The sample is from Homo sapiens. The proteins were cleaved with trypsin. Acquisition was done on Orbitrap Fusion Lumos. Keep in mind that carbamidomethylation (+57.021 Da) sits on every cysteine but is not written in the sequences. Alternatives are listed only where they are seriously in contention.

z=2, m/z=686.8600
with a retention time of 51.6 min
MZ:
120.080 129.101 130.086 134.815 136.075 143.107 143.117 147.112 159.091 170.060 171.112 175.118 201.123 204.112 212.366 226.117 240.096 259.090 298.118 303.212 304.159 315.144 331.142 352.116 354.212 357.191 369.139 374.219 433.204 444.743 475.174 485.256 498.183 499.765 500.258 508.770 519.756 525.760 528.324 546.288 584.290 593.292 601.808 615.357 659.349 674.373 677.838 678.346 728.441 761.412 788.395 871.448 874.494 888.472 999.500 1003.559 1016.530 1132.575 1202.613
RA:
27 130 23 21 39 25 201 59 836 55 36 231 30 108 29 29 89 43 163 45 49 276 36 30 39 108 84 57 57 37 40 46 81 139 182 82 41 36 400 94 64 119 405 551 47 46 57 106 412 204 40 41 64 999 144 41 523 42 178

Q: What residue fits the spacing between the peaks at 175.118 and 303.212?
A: The separation is 128.094, consistent with lysine (K) at residue mass 128.095.

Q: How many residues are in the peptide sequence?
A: The peptide has 11 residues.

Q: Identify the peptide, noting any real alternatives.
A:
- GIWQCLSPQKR: 99%

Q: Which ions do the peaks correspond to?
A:
mz,ion
888.47,y7
159.09,imm W
615.36,y5
1016.53,y8
728.44,y6
601.81,y9++
528.32,y4
315.14,int WQ
175.12,y1
143.12,a2
500.26,y8-NH3++
1202.61,y9
999.50,y8-NH3
499.77,y8-H2O++
593.29,y9-NH3++
357.19,b3
678.35,precursor-NH3++
508.77,y8++
485.26,b4
303.21,y2
871.45,y7-NH3
475.17,int WQC
354.21,int PQK
444.74,y7++
171.11,b2
201.12,int LS
226.12,int PQ